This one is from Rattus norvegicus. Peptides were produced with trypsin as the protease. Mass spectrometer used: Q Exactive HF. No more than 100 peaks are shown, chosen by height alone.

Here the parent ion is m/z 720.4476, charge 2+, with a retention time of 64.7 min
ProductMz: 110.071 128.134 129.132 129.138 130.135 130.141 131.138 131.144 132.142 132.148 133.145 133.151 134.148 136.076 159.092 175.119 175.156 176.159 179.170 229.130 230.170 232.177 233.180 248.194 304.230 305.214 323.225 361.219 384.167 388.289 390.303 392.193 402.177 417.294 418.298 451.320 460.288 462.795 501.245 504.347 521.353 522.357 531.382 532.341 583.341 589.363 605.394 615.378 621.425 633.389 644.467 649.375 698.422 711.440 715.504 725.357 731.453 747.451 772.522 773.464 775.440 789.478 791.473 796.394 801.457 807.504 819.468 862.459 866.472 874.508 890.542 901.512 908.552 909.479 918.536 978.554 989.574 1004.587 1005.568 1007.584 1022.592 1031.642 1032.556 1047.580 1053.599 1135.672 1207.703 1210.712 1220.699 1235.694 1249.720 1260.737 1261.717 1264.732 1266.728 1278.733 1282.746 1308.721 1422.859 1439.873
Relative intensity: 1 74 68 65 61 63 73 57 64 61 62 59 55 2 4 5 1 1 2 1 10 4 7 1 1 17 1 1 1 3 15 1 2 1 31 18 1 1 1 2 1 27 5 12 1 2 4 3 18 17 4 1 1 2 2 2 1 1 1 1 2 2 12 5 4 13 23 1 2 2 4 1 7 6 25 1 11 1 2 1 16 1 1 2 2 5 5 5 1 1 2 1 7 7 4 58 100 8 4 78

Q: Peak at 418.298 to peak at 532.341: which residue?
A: The gap is 114.043, which matches asparagine (N), residue mass 114.043.

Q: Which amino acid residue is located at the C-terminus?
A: Lysine, i.e. K.

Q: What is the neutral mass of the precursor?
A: From (m/z − 1.00728) × 2 we get 1438.881 Da.

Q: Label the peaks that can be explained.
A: y1 +K(+304.21) (451.320), y2 +A (522.357), y3 +V (621.425), y4 +W (807.504), y5 +T (908.552), y6 +N (1022.592), b1 +(+304.21)-I (418.298), b2 +N (532.341), b3 +T (633.389), b4 +W (819.468), b5 +V (918.536), b6 +A (989.574), y5-H2O (890.542), y6-H2O (1004.587), y6-NH3 (1005.568), b3-H2O (615.378), b4-H2O (801.457), b5-NH3 (901.512), a1 (390.303), a2 (504.347), a3 (605.394), a4 (791.473), p-H2O++ (711.440), NTW-H2O internal (384.167), NTW internal (402.177), NTWV internal (501.245), imm W (159.092), cleaved tag (305.214), reporter ion (128.134), reporter ion (129.132), reporter ion (129.138), reporter ion (130.135), reporter ion (130.141), reporter ion (131.138), reporter ion (131.144), reporter ion (132.142), reporter ion (132.148), reporter ion (133.145), reporter ion (133.151), reporter ion (134.148)

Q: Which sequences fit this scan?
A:
1) (+304.21)-INTWVAK(+304.21) 0.99

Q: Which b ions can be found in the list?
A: b1, b2, b3, b4, b5 and b6.